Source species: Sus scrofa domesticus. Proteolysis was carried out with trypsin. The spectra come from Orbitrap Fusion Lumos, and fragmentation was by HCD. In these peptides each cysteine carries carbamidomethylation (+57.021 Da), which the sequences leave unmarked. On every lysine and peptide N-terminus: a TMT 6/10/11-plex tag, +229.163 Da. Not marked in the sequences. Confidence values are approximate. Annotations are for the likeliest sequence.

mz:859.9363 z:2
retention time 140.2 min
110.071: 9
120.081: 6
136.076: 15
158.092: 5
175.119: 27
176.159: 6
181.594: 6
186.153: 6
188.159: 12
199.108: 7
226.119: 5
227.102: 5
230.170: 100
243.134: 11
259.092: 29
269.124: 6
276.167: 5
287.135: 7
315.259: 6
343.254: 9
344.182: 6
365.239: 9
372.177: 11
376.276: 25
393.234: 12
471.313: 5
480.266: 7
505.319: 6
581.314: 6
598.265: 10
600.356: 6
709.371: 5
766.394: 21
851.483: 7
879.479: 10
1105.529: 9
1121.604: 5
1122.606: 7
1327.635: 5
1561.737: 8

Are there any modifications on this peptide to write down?
No.

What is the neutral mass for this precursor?
(m/z − 1.00728) × 2 = 1717.858 Da.

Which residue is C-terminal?
R = arginine.

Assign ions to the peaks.
imm. Y (136.076) | y1-NH3 (158.092) | y1 (175.119) | intact tag (230.170) | y2-NH3 (287.135) | a1 (365.239) | b1 (393.234) | b2 (480.266) | b3 (581.314) | y4 (598.265) | b4 (709.371) | b5 (766.394) | a6 (851.483) | b6 (879.479) | b8 (1121.604) | b8 13C (1122.606)

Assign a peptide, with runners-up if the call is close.
  YSTQGLLEYMER (prob. 99%)

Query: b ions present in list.
b1, b2, b3, b4, b5, b6 and b8.

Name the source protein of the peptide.
Tubulin-specific chaperone D (A0A481B9W3), residues 1007 to 1018; the same sequence is also encoded elsewhere (other genes: 18).

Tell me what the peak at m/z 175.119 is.
m/z 175.119: y1, the last residue (R), charge 1+.